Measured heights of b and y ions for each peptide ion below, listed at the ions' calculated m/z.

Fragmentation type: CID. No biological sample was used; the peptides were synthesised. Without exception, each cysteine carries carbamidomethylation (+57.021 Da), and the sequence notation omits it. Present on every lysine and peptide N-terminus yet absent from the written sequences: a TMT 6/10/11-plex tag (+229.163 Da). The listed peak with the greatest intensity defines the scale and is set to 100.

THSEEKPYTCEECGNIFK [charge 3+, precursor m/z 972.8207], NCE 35
<pre>
• 331.218,12.1 = b1
• 375.739,1.5 = y4²⁺
• 376.276,43.9 = y1
• 468.277,13.6 = b2
• 523.344,60.6 = y2
• 555.309,15.1 = b3
• 585.830,69.7 = b6²⁺
• 613.308,1.5 = y8²⁺
• 634.356,10.6 = b7²⁺
• 636.428,33.3 = y3
• 684.351,27.3 = b4
• 693.323,3.0 = y9²⁺
• 715.888,36.4 = b8²⁺
• 743.847,3.0 = y10²⁺
• 750.471,19.7 = y4
• 766.411,22.7 = b9²⁺
• 807.493,48.5 = y5
• 813.394,47.0 = b5
• 825.379,4.5 = y11²⁺
• 846.427,18.2 = b10²⁺
• 873.905,22.7 = y12²⁺
• 910.948,77.3 = b11²⁺
• 975.469,7.6 = b12²⁺
• 1052.534,87.9 = y13²⁺
• 1055.485,15.1 = b13²⁺
• 1083.995,12.1 = b14²⁺
• 1096.566,33.3 = y7
• 1117.055,45.5 = y14²⁺
• 1141.017,100.0 = b15²⁺
• 1170.652,42.4 = b6
• 1181.577,25.8 = y15²⁺
• 1197.559,65.1 = b16²⁺
• 1225.608,77.3 = y8
• 1267.705,1.5 = b7
• 1271.093,36.4 = b17²⁺
• 1293.622,54.5 = y17²⁺
• 1385.639,18.2 = y9
• 1430.768,4.5 = b8
• 1486.687,16.7 = y10
• 1531.816,3.0 = b9
• 1649.750,4.5 = y11
• 1746.803,27.3 = y12
• 1949.932,3.0 = b12
</pre>

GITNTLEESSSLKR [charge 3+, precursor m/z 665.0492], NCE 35
<pre>
• 287.192,11.9 = b1
• 323.234,2.4 = y3²⁺
• 366.750,4.8 = y4²⁺
• 400.276,14.3 = b2
• 410.266,4.8 = y5²⁺
• 453.782,100.0 = y6²⁺
• 501.323,9.5 = b3
• 518.303,83.3 = y7²⁺
• 532.377,4.8 = y2
• 582.825,9.5 = y8²⁺
• 615.366,21.4 = b4
• 639.367,11.9 = y9²⁺
• 645.461,9.5 = y3
• 689.891,9.5 = y10²⁺
• 716.414,45.2 = b5
• 732.493,11.9 = y4
• 746.912,14.3 = y11²⁺
• 797.436,26.2 = y12²⁺
• 819.525,7.1 = y5
• 829.498,28.6 = b6
• 853.978,9.5 = y13²⁺
• 906.557,14.3 = y6
• 910.014,57.1 = b13²⁺
• 958.541,40.5 = b7
• 1035.600,9.5 = y7
• 1087.583,31.0 = b8
• 1164.642,9.5 = y8
• 1174.615,2.4 = b9
</pre>

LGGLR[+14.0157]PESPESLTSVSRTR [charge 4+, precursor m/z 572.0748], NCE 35
<pre>
• 175.119,5.0 = y1
• 216.638,1.0 = y3²⁺
• 260.154,1.0 = y4²⁺
• 276.167,4.0 = y2
• 309.688,3.0 = y5²⁺
• 343.254,9.0 = b1
• 353.204,10.0 = y6²⁺
• 370.753,19.0 = b5²⁺
• 400.276,5.0 = b2
• 403.728,12.0 = y7²⁺
• 411.558,4.0 = y11³⁺
• 419.279,1.0 = b6²⁺
• 432.268,2.0 = y3
• 440.569,1.0 = y12³⁺
• 457.297,27.0 = b3
• 460.270,5.0 = y8²⁺
• 483.583,4.0 = y13³⁺
• 483.800,28.0 = b7²⁺
• 503.786,41.0 = y9²⁺
• 515.934,16.0 = y14³⁺
• 519.300,23.0 = y4
• 527.316,47.0 = b8²⁺
• 610.334,3.0 = y16³⁺
• 616.833,31.0 = y11²⁺
• 618.368,14.0 = y5
• 629.341,6.0 = y17³⁺
• 640.364,55.0 = b10²⁺
• 648.348,29.0 = y18³⁺
• 660.349,60.0 = y12²⁺
• 670.711,30.0 = b17³⁺
• 683.880,54.0 = b11²⁺
• 704.393,42.0 = b18³⁺
• 705.400,44.0 = y6
• 724.871,12.0 = y13²⁺
• 740.498,44.0 = b5
• 773.397,100.0 = y14²⁺
• 790.946,16.0 = b13²⁺
• 806.448,7.0 = y7
• 834.462,8.0 = b14²⁺
• 858.455,2.0 = y15²⁺
• 883.996,2.0 = b15²⁺
• 919.532,1.0 = y8
• 927.512,3.0 = b16²⁺
• 966.593,1.0 = b7
• 972.019,1.0 = y18²⁺
• 1006.564,2.0 = y9
</pre>

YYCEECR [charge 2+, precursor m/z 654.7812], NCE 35
<pre>
• 335.150,75.0 = y2
• 393.234,18.0 = b1
• 464.192,26.0 = y3
• 556.297,16.0 = b2
• 593.235,5.0 = y4
• 716.328,15.0 = b3
• 753.265,8.0 = y5
• 845.370,44.0 = b4
• 916.329,28.0 = y6
• 974.413,100.0 = b5
• 1134.443,14.0 = b6
</pre>

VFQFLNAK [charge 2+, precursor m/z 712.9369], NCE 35
<pre>
• 329.239,56.0 = b1
• 376.276,40.0 = y1
• 447.313,31.0 = y2
• 475.287,4.0 = y6²⁺
• 476.307,31.0 = b2
• 548.821,3.0 = y7²⁺
• 561.356,61.0 = y3
• 604.366,56.0 = b3
• 674.440,55.0 = y4
• 751.434,42.0 = b4
• 821.508,54.0 = y5
• 864.518,39.0 = b5
• 949.567,30.0 = y6
• 978.561,28.0 = b6
• 1049.598,21.0 = b7
• 1096.635,100.0 = y7
</pre>

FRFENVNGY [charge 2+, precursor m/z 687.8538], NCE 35
<pre>
• 239.103,2.0 = y2
• 353.146,4.0 = y3
• 377.239,3.0 = b1
• 405.229,17.0 = b4²⁺
• 462.250,27.0 = b5²⁺
• 511.785,17.0 = b6²⁺
• 533.340,7.0 = b2
• 566.257,2.0 = y5
• 568.806,100.0 = b7²⁺
• 597.317,49.0 = b8²⁺
• 680.408,30.0 = b3
• 809.451,12.0 = b4
• 923.494,11.0 = b5
• 998.469,4.0 = y8
• 1022.562,18.0 = b6
• 1136.605,6.0 = b7
• 1193.626,3.0 = b8
</pre>

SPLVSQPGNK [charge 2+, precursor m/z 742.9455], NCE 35
<pre>
• 317.202,22.0 = b1
• 376.276,8.0 = y1
• 414.255,2.0 = b2
• 490.319,4.0 = y2
• 527.339,19.0 = b3
• 547.340,4.0 = y3
• 584.848,11.0 = y9²⁺
• 626.407,34.0 = b4
• 644.393,100.0 = y4
• 713.440,15.0 = b5
• 772.451,6.0 = y5
• 841.498,39.0 = b6
• 859.484,44.0 = y6
• 958.552,12.0 = y7
• 995.572,2.0 = b8
• 1071.636,1.0 = y8
• 1109.615,4.0 = b9
• 1168.689,35.0 = y9
</pre>

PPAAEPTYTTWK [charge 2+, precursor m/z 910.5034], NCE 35
<pre>
• 376.276,17.0 = y1
• 495.313,15.0 = b3
• 562.355,20.0 = y2
• 563.311,3.0 = y7²⁺
• 566.350,26.0 = b4
• 663.403,15.0 = y3
• 695.393,76.0 = b5
• 747.396,1.0 = y11²⁺
• 764.450,16.0 = y4
• 792.445,2.0 = b6
• 893.493,6.0 = b7
• 927.514,7.0 = y5
• 1028.561,7.0 = y6
• 1056.556,9.0 = b8
• 1125.614,100.0 = y7
• 1157.604,8.0 = b9
• 1254.657,18.0 = y8
• 1258.652,10.0 = b10
• 1325.694,14.0 = y9
• 1396.731,5.0 = y10
• 1444.731,8.0 = b11
• 1493.784,30.0 = y11
</pre>